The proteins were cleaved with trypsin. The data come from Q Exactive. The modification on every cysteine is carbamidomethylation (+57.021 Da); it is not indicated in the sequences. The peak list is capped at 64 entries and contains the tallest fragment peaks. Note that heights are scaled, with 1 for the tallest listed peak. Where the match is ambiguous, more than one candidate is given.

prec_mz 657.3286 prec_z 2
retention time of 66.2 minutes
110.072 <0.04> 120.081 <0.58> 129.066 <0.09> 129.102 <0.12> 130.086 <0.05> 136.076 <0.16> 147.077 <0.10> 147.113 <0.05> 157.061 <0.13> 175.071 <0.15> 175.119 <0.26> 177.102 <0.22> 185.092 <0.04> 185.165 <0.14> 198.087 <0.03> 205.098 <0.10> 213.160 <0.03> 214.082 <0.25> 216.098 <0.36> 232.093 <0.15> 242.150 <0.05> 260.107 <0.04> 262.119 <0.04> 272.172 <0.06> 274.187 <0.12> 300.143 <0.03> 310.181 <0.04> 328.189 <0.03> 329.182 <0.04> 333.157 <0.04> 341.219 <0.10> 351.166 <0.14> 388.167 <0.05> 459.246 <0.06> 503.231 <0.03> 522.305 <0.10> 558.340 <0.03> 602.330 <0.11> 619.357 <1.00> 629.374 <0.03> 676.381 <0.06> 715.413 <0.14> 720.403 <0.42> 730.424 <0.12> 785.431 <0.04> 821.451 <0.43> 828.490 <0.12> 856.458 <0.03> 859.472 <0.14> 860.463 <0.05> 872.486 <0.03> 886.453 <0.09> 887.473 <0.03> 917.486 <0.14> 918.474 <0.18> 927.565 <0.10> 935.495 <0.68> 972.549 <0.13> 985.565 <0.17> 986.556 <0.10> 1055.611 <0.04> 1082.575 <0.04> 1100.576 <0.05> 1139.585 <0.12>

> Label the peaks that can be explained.
175.119,y1
522.305,y4
619.357,y5
720.403,y6
821.451,y7
935.495,y8
1139.585,y10
175.071,b2
232.093,b3
602.330,y5-NH3
917.486,y8-H2O
918.474,y8-NH3
459.246,y8-H2O(2+)
157.061,b2-H2O
214.082,b3-H2O
147.077,a2
177.102,int. GF-CO
185.092,int. PS
198.087,int. NT-H2O
205.098,int. GF
216.098,int. NT
262.119,int. FN
120.081,F immonium

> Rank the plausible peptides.
* SSGFNTTPSFLR - 0.99

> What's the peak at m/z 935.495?
The m/z 935.495 peak is y8, meaning the last 8 residues (NTTPSFLR), charge 1+.